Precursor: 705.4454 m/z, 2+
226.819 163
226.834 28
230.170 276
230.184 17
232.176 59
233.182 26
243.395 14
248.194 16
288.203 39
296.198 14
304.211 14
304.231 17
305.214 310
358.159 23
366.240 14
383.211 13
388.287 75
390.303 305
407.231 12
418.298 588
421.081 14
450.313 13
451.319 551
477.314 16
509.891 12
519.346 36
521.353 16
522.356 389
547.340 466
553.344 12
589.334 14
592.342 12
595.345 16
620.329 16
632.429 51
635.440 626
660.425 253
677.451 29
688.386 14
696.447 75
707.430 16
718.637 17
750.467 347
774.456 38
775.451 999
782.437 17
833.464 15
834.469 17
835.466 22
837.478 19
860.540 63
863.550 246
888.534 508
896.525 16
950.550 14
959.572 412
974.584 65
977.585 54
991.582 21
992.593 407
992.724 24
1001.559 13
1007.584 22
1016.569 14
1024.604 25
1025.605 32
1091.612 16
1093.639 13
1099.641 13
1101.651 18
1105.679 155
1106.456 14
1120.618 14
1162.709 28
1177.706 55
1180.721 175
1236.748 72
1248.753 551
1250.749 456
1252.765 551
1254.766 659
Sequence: [+304.2071]-IELDLAK[+304.2071] (leaning, 80%); else [+304.2071]-IELDIAK[+304.2071] (doubtful, 15%)
Precursor neutral mass: 1408.876 Da
Peaks accounted for for the first candidate: cleaved tag (305.214); int ELD (358.159); a1 (390.303); b1 (418.298); y1 (451.319); a2 (519.346); y2 (522.356); b2 (547.340); a3 (632.429); y3 (635.440); b3 (660.425); y4 (750.467); b4 (775.451); a5 (860.540); y5 (863.550); b5 (888.534); b6 (959.572); y6-H2O (974.584); y6 (992.593)

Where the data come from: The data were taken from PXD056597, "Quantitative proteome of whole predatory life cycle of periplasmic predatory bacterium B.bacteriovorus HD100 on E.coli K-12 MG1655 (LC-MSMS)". The sample under study is from Bdellovibrio bacteriovorus HD100. The digesting enzyme was trypsin. Data acquired on Orbitrap Fusion Lumos.